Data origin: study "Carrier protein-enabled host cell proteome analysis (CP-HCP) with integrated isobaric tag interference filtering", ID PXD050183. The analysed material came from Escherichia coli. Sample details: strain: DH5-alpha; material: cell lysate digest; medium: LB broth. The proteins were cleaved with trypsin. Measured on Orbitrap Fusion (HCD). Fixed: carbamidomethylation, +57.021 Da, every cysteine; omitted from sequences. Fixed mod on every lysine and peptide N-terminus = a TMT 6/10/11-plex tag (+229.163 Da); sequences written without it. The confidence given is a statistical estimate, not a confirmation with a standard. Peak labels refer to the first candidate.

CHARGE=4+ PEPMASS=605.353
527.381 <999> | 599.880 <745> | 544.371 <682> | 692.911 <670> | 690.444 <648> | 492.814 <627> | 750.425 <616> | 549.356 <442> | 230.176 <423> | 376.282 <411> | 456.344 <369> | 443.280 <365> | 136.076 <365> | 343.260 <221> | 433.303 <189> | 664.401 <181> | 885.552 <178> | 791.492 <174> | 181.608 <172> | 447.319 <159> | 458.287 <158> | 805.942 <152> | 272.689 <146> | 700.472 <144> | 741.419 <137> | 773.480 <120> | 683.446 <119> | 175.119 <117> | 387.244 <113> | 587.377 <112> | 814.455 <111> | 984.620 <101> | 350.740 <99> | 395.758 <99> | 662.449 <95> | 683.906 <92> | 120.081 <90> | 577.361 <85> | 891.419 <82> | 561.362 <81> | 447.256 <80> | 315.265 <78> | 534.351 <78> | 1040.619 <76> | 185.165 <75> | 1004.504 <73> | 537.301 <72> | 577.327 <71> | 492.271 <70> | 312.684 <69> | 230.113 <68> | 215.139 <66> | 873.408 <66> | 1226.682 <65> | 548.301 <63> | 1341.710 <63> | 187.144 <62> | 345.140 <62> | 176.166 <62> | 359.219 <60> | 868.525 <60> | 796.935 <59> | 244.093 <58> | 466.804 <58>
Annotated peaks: [(527.381, "b3"), (599.880, "y9^2+"), (692.911, "y11^2+"), (690.444, "b4"), (492.814, "y7^2+"), (750.425, "y12^2+"), (549.356, "y8^2+"), (456.344, "b2"), (443.280, "y6^2+"), (136.076, "imm. Y"), (343.260, "b1"), (664.401, "y10^2+"), (885.552, "y6"), (791.492, "b5"), (805.942, "y13-17^2+"), (700.472, "y4"), (741.419, "y12-18^2+"), (773.480, "b5-18"), (683.446, "y4-17"), (175.119, "y1"), (814.455, "y13^2+"), (984.620, "y7"), (350.740, "y4^2+"), (662.449, "a4"), (683.906, "y11-18^2+"), (315.265, "a1"), (230.113, "internal TQ"), (215.139, "internal TL"), (187.144, "internal TL-28"), (345.140, "internal TQD"), (868.525, "y6-17"), (244.093, "internal QD")]
Putative peptide: IIAYTQDGETLVGQPAKR - secure, 99%
Mods: only the fixed ones | Share of listed intensity explained: 67% | Backbone bonds with an ion: 14 of 17 | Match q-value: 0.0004 | Protein: Chaperone protein DnaK (dnaK, P0A6Z0) | Protein's organism: Escherichia coli